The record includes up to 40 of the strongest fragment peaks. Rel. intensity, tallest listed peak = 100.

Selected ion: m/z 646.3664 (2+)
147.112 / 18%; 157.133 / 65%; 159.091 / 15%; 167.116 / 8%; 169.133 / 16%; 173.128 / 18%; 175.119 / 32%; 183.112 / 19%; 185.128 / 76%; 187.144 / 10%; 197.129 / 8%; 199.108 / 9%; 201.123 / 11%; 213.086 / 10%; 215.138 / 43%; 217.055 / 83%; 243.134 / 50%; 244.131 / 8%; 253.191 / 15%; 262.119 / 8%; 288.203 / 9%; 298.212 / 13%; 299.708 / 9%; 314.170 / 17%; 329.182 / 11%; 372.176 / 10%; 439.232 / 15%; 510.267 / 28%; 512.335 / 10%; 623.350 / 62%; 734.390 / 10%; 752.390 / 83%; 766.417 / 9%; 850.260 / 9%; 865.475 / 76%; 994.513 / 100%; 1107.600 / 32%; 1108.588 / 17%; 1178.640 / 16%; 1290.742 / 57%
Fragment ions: none made
Best hit: none found
Neutral mass: 1290.718 Da

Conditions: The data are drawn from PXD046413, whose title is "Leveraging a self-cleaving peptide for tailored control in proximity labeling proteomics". Biological source: Homo sapiens. Conditions of this sample: material: cells; extract: streptavidin pull-down of biotinylated proteins. Proteins were subjected to digestion with trypsin. MS used: Q Exactive HF. Peaks come from MaxQuant's processed lists, in which most multiply charged fragments are given as 1+.